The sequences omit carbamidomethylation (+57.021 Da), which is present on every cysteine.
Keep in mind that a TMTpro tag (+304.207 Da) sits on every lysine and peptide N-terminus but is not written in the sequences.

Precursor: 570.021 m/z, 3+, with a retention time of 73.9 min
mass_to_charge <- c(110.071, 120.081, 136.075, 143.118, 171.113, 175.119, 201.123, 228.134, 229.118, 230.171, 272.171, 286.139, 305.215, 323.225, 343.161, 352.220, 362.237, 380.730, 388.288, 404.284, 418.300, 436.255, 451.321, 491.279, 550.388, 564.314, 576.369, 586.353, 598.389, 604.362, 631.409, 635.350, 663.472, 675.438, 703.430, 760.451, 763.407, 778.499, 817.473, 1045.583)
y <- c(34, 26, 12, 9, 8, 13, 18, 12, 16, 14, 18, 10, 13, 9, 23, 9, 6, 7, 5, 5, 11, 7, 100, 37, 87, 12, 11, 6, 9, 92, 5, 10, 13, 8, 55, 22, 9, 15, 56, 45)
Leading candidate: GELVGGLDIVK 0.99
Modified residues: only the fixed ones
Formula: C65[13C]14H136N14[15N]4O22
Calculated mass: 1707.0428 Da
Backbone bonds with an ion: 10 of 10
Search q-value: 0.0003
Species: Homo sapiens
Neutral mass: 1707.041 Da
Ions assigned: 143.118 [internal GL-CO] | 171.113 [internal GL] | 201.123 [internal LD-CO] | 228.134 [internal GGL] | 229.118 [internal LD] | 286.139 [internal GLD] | 305.215 [tag ion] | 343.161 [internal GGLD] | 362.237 [b1] | 451.321 [y1] | 491.279 [b2] | 550.388 [y2] | 576.369 [a3] | 586.353 [b3-H2O] | 604.362 [b3] | 663.472 [y3] | 675.438 [a4] | 703.430 [b4] | 760.451 [b5] | 778.499 [y4] | 817.473 [b6] | 1045.583 [b8]

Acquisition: Sampled organism(s): Homo sapiens. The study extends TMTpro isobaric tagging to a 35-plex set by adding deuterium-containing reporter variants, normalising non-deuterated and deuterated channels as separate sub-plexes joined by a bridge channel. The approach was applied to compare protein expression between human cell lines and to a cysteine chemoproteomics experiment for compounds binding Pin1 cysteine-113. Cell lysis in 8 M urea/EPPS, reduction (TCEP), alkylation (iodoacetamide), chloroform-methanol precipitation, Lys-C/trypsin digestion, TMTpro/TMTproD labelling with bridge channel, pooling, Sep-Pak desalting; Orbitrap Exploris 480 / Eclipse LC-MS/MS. Recorded for this sample: material: cells. Cleaved with trypsin. The method of fragmentation was HCD.